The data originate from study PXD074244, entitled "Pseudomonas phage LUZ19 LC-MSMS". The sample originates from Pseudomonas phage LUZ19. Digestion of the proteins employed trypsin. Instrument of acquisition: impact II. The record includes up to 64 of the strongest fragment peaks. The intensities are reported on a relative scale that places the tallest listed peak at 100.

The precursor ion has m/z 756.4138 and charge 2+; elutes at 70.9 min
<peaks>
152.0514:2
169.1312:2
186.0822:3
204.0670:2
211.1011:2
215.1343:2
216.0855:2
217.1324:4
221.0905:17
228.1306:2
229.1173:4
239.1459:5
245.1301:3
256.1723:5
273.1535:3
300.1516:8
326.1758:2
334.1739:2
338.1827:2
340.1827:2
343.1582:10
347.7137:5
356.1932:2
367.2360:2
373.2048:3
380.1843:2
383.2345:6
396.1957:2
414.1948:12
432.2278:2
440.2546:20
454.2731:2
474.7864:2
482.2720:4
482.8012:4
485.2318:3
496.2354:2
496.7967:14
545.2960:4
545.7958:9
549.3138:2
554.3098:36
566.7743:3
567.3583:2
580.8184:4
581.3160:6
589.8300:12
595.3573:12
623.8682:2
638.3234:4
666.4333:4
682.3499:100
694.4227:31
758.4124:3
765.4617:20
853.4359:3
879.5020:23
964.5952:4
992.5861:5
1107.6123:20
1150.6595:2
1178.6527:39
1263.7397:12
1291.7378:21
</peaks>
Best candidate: VRPELVANLDALMA 0.99
PTMs: none
Theoretical neutral mass: 1510.8177 Da
Precursor mass error: -3.1 ppm
Share of listed intensity explained: 63%
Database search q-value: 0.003
Source protein: Phage particle protein (gp48, A9J7E5)
Position in protein: 57-70
Protein's organism: Pseudomonas phage
Measured neutral mass: 1510.813 Da
Residues the ladder does not order: V1-R2, P3-E4, M13-A14
What each peak is: 229.1173: int LD | 239.1459: b2-NH3 | 245.1301: int LM | 256.1723: b2 | 334.1739: y3 | 340.1827: int PEL | 343.1582: int NLD | 383.2345: b7++ | 414.1948: int ANLD | 440.2546: b8++ | 454.2731: a4 | 482.2720: b4 | 496.7967: b9++ | 545.2960: b10-H2O++ | 545.7958: b10-NH3++ | 554.3098: b10++ | 567.3583: a5 | 580.8184: b11-H2O++ | 581.3160: b11-NH3++ | 589.8300: b11++ | 595.3573: b5 | 694.4227: b6 | 765.4617: b7 | 879.5020: b8 | 964.5952: a9 | 992.5861: b9 | 1107.6123: b10 | 1150.6595: a11 | 1178.6527: b11 | 1263.7397: a12 | 1291.7378: b12